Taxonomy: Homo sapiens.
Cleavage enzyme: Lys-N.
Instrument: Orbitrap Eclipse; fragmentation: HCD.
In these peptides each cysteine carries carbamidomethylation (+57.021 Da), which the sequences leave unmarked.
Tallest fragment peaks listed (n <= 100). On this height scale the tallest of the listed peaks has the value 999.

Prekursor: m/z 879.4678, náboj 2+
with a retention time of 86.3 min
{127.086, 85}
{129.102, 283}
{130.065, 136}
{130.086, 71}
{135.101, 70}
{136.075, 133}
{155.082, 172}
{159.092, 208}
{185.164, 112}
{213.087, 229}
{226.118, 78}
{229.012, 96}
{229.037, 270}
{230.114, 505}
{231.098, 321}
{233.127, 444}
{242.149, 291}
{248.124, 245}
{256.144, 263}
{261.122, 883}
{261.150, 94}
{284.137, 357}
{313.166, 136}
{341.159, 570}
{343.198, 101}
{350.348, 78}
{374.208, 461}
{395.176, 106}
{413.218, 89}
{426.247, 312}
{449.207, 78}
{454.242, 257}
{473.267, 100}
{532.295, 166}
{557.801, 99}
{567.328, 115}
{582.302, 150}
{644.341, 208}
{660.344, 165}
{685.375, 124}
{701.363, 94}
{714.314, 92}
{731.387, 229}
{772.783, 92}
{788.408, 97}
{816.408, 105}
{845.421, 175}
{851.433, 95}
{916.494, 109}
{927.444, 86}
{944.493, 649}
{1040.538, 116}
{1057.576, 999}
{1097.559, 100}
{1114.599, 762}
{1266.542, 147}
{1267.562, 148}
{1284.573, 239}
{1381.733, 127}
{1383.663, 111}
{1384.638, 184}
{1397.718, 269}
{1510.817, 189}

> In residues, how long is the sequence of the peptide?
16 residues in total.

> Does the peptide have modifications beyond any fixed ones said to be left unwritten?
None.

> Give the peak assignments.
y2 +QT 248.12
y5 +PWI 644.34
y6 +G 701.36
b5 532.30
b6 +Q 660.34
b7 +A 731.39
b8 +N 845.42
b9 +V 944.49
b10 +I 1057.58
b11 +G 1114.60
b11^2+ 557.80
b13 +PW 1397.72
b14 +I 1510.82
y2-18 230.11
y2-17 231.10
y3-18 343.20
b10-17 1040.54
b11-17 1097.56
a9 916.49
int. GP-28 127.09
int. GP 155.08
int. IQ 242.15
int. PW-28 256.14
int. PW 284.14
int. GPW 341.16
int. IGPW 454.24
immonium W 159.09

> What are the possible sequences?
KQFGAQANVIGPWIQT 0.99

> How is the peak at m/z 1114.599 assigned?
Assignment for m/z 1114.599: b11, i.e. the first 11 residues (KQFGAQANVIG), charge 1+.